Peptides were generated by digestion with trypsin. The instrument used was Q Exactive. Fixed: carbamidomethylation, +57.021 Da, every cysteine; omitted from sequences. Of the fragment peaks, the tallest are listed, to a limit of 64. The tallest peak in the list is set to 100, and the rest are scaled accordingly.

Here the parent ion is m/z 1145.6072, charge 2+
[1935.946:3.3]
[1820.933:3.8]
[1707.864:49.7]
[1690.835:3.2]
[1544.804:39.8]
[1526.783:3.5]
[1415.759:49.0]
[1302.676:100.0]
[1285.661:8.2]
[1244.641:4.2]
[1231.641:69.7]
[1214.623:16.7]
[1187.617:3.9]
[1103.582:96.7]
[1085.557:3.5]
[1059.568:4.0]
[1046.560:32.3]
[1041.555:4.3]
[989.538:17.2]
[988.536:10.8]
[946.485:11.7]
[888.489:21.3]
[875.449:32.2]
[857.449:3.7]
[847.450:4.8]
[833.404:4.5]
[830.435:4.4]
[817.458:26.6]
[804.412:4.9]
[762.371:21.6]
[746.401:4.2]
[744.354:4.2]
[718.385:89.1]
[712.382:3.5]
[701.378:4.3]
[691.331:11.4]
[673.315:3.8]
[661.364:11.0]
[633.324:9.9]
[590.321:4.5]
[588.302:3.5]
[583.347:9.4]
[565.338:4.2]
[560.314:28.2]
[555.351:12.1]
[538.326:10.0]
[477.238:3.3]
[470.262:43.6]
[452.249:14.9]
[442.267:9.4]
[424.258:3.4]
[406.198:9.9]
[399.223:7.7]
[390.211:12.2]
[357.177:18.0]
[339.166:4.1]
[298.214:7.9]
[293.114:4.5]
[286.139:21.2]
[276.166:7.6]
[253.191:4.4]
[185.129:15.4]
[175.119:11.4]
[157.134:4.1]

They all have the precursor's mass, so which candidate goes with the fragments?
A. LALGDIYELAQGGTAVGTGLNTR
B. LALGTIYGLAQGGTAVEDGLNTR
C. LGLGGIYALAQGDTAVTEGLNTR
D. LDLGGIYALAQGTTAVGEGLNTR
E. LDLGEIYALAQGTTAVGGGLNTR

LALGDIYELAQGGTAVGTGLNTR, candidate A. Matched b and y ions per candidate: 26 for A, 7 for B, 4 for C, 8 for D and 17 for E.

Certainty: 0.99
Fragment matches: [(157.134, "a2"), (175.119, "y1"), (185.129, "b2"), (276.166, "y2"), (286.139, "internal LGD"), (293.114, "internal YE"), (298.214, "b3"), (357.177, "internal ALGD"), (390.211, "y3"), (399.223, "internal LGDI"), (406.198, "internal IYE"), (442.267, "a5"), (452.249, "b5-H2O"), (470.262, "b5"), (477.238, "internal YELA"), (555.351, "a6"), (560.314, "y5"), (565.338, "b6-H2O"), (583.347, "b6"), (661.364, "y6"), (718.385, "y7"), (746.401, "b7"), (817.458, "y8"), (847.450, "a8"), (857.449, "b8-H2O"), (875.449, "b8"), (888.489, "y9"), (988.536, "b9"), (989.538, "y10"), (1041.555, "b10-H2O"), (1046.560, "y11"), (1059.568, "b10"), (1085.557, "y12-H2O"), (1103.582, "y12"), (1214.623, "y13-NH3"), (1231.641, "y13"), (1244.641, "b12"), (1285.661, "y14-NH3"), (1302.676, "y14"), (1415.759, "y15"), (1526.783, "y16-H2O"), (1544.804, "y16"), (1690.835, "y17-NH3"), (1707.864, "y17"), (1820.933, "y18")]